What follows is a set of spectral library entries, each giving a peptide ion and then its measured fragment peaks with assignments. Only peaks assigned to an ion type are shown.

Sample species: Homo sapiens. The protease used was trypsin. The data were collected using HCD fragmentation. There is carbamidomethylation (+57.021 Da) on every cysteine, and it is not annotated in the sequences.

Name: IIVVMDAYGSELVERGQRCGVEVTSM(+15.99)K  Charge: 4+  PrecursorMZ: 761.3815
104.053; 4 immonium M
129.102; 11 y1-18
130.086; 5 y1-17
136.076; 7 immonium Y
147.113; 8 y1
171.149; 31 int VV-28
185.164; 6 int IV-28
199.144; 22 int VV
199.181; 100 a2
201.123; 2 int VT
203.122; 7 int VM-28
213.160; 6 int IV
227.176; 82 b2
231.116; 3 int VM
247.075; 5 int MD
294.148; 4 y2
312.227; 4 int IVV
318.112; 5 int MDA
326.244; 29 b3
346.143; 5 int VMD
381.180; 4 y3
397.318; 3 a4
417.180; 4 int VMDA
425.312; 6 b4
445.213; 3 int VVMD
482.227; 2 y4
713.349; 6 y19^3
767.711; 9 y20^3
791.385; 14 y21^3
829.727; 19 y22^3
866.429; 3 y8
873.405; 37 y23^3
906.432; 27 y24^3
932.969; 2 y16^2
939.457; 38 y25^3
1037.522; 4 y19-64^2
1060.517; 2 y19-18^2
1069.517; 14 y19^2
1151.056; 7 y20^2
1186.578; 5 y21^2
1212.084; 4 y22-64^2
1244.089; 10 y22^2
1301.086; 2 y23-17^2
1309.611; 12 y23^2
Reliability: almost certain

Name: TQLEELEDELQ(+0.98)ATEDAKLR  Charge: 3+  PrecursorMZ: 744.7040
101.071; 7 immonium Q
102.055; 7 immonium E
175.119; 40 y1
212.103; 6 b2-18
230.113; 100 b2
343.199; 18 b3
372.177; 9 int LEE
487.334; 7 y4
731.398; 10 y6
816.409; 6 y14^2
832.448; 19 y7
880.929; 21 y15^2
903.492; 29 y8
936.442; 6 y16-18^2
936.938; 8 y16-17^2
945.443; 25 y16^2
1001.997; 51 y17^2
1032.525; 22 y9
1145.622; 7 y10
1389.670; 15 y12
Reliability: almost certain

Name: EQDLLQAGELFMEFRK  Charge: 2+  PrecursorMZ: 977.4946
101.072; 6 immonium Q
102.056; 8 a1
120.081; 42 immonium F
129.066; 13 int AG
129.103; 23 y1-18
130.086; 18 y1-17
147.113; 26 y1
201.123; 24 int DL-28
227.176; 7 int LL
229.118; 18 int DL
240.097; 35 b2-18
242.149; 6 int LQ
258.108; 17 b2
303.214; 14 y2
355.125; 100 b3-18
357.176; 18 int QDL
371.192; 6 int AGEL
373.135; 42 b3
450.284; 14 y3
458.223; 6 a4
468.209; 42 b4-18
470.262; 6 int QDLL
486.220; 35 b4
571.310; 8 a5
579.323; 24 y4
581.293; 25 b5-18
599.302; 22 b5
709.346; 6 b6-18
710.366; 23 y5
780.379; 6 b7-18
791.419; 14 y13^2
798.401; 7 b7
857.434; 31 y6
904.449; 17 b15^2
968.479; 33 precursor-18^2
968.987; 43 precursor-17^2
970.510; 20 y7
1099.544; 17 y8
1156.581; 76 y9
1210.589; 6 y10-17
1227.616; 86 y10
1338.652; 17 y11-17
1355.681; 79 y11
1468.771; 34 y12
1696.883; 6 y14
Reliability: almost certain